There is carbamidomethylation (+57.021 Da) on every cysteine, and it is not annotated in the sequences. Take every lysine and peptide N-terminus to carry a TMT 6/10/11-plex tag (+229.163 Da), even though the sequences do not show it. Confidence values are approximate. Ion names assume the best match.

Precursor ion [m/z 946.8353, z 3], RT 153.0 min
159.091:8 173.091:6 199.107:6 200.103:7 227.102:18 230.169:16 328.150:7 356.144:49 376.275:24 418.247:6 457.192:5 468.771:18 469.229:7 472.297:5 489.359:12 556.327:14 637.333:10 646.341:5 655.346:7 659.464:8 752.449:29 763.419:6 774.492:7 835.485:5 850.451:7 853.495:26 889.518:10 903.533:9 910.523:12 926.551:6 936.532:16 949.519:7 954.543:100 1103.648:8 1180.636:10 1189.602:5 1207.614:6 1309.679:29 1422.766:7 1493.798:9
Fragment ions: {"y1": 376.275, "y2": 489.359, "y4": 659.464, "y5": 774.492, "y6": 903.533, "y8": 1103.648, "b2": 472.297, "b5": 763.419, "b6": 850.451, "b7": 949.519, "b10": 1207.614, "b10-H2O": 1189.602, "immonium W": 159.091, "tag ion": 230.169}
Best match: EIFGSSVGNSWQDVSLEDGLLK [high, 99%]
Modified residues: only the fixed ones | Calculated monoisotopic mass: 2837.4853 Da | Backbone bonds with an ion: 11 of 21 | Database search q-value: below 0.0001 | Protein: Large ribosomal subunit protein mL50 (MRPL50, A0ABI7WM31) | Residues: 77-98 | Organism: Felis catus

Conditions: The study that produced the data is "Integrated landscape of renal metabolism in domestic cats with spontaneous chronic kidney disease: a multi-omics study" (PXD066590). organism=Felis catus. Recorded for this sample: material: kidney cortex. Proteins were digested with trypsin. MS instrument: Orbitrap Fusion Lumos.